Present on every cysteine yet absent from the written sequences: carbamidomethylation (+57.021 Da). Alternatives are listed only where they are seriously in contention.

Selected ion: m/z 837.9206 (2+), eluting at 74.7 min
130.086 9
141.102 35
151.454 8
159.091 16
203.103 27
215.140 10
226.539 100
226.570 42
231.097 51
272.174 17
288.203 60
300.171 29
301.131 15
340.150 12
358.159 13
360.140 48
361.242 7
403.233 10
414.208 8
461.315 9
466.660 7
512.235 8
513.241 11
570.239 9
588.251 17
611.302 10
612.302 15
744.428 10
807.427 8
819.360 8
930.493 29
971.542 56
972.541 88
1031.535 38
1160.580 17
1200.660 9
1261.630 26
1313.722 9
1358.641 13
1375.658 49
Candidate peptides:
1. IWNTETGEELVDLR (prob. 99%)
Chemical formula: C73H115N19O26
Calculated mass: 1673.8261 Da
Precursor error: +0.3 ppm
Bonds covered: 8 of 13
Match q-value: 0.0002
Order taken from the database: I1-W2, G7-E8, E9-V11, L13-R14
What each peak is:
y2 288.203
y3 403.233
y6 744.428
y8 930.493
y9 1031.535
y10 1160.580
y11 1261.630
y12 1375.658
b2 300.171
b3 414.208
y12-NH3 1358.641
a2 272.174
imm W 159.091
Likely co-fragmented peptide: TEELDIPEGVEVTIK [z=2] - b2 231.097, b3 360.140, y3 361.242, b5 588.251, y9 971.542

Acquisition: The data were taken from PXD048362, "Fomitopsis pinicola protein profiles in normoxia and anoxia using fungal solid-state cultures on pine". Species of origin: Fomitopsis pinicola. The protease used was trypsin. Acquisition instrument: Orbitrap Exploris 480.